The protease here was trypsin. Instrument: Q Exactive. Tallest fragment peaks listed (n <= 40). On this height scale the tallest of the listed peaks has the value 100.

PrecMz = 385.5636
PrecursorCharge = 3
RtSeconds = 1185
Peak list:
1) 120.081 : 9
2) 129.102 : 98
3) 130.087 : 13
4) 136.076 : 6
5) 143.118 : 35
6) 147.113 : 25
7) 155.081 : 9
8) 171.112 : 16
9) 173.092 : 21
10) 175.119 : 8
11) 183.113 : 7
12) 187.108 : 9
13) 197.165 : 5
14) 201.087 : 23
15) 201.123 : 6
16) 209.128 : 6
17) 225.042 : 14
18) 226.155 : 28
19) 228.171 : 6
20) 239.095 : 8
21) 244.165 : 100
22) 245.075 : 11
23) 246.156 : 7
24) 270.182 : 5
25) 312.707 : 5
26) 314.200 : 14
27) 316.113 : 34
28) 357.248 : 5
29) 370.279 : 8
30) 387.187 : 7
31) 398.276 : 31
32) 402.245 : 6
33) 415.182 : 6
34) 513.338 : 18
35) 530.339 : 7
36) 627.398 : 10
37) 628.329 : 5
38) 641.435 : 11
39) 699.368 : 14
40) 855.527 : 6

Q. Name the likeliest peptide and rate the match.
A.
1. VAEDVKGVIPK (99%)

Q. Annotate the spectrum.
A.
129.102,y1-H2O
130.087,y1-NH3
143.118,a2
147.113,y1
171.112,b2
226.155,y2-H2O
244.165,y2
270.182,GVI internal
312.707,y6-NH3 2+
316.113,AED internal
357.248,y3
387.187,a4
398.276,KGVI internal
415.182,b4
513.338,y5
641.435,y6
699.368,b7
855.527,y8

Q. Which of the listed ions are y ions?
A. y1, y2, y3, y5, y6 and y8.

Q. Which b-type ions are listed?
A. b2, b4 and b7.